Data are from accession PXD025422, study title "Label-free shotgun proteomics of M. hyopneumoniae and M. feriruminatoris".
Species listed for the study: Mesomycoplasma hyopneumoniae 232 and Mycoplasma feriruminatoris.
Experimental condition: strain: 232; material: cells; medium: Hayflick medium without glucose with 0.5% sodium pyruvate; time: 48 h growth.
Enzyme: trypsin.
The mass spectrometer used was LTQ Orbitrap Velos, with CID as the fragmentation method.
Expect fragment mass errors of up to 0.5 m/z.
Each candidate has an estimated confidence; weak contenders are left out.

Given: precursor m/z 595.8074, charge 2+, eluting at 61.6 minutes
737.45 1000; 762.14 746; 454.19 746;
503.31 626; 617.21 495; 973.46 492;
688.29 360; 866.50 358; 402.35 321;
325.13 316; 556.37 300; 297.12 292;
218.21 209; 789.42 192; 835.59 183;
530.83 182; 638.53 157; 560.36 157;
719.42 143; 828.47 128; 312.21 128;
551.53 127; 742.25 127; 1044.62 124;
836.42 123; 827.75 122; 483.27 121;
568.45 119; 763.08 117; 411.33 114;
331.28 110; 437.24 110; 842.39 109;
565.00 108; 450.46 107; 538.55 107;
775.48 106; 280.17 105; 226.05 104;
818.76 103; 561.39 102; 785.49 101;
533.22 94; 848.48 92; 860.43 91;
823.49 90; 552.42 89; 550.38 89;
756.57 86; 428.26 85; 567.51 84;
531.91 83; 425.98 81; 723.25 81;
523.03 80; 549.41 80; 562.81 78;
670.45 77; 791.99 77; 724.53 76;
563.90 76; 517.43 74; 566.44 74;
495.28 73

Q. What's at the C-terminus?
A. The residue is lysine (K).

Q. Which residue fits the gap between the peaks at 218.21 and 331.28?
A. A residue mass of 113.08, that of leucine or isoleucine (L/I), matches the observed gap of 113.07.

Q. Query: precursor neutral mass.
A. From (m/z − 1.00728) × 2 we get 1189.600 Da.

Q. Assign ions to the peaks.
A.
ion	m/z
y2 +AK	218.21
y3 +I	331.28
y4 +A	402.35
y5 +T	503.31
y7 +YA	737.45
y8 +E	866.50
y9++ +V	483.27
b2 +(-17.03)-QN	226.05
b3 +V	325.13
b4 +E	454.19
b5 +Y	617.21
b6 +A	688.29
b7 +T	789.42
b8 +A	860.43
b9 +I	973.46
b10 +A	1044.62
y7-H2O	719.42
y8-H2O	848.48
b4-NH3	437.24
b6-H2O	670.45
b8-H2O	842.39
a3	297.12

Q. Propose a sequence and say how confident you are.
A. (-17.03)-QNVEYATAIAK [very strong, 99%]

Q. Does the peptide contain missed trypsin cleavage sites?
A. The peptide contains none.